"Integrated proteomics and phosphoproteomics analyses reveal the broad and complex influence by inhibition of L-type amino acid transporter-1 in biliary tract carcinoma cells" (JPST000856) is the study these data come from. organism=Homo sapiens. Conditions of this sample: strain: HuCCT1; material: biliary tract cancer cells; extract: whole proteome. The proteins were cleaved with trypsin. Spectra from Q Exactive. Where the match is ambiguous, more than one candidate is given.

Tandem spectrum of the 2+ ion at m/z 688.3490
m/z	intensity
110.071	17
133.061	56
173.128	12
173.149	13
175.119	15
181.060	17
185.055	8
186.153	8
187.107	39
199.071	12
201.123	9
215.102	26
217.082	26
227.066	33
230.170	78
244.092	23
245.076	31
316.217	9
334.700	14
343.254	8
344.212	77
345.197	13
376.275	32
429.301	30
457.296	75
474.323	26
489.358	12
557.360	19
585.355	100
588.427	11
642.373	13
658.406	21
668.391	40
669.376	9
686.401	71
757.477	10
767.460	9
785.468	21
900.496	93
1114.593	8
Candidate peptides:
* [+229.1629]-NLQTVN[+0.9840]VDEN, confident
Mods: a TMT 6/10/11-plex tag on the N-terminus and deamidation on N6
Mass error: +0.3 ppm
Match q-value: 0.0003
Neutral mass: 1374.683 Da
Annotated peaks: 585.355 is b3, 900.496 is b6, 230.170 is tag ion, 344.212 is b1, 457.296 is b2, 686.401 is b4, 133.061 is y1, 668.391 is b4-18, 187.107 is VN[+0.9840]-28 internal, 245.076 is y2-17, 429.301 is a2, 215.102 is VN[+0.9840] internal, 244.092 is y2-18, 785.468 is b5, 658.406 is a4, 557.360 is a3, 173.128 is TV-28 internal, 757.477 is a5, 201.123 is TV internal, 316.217 is a1, 669.376 is b4-17, 767.460 is b5-18, 1114.593 is b8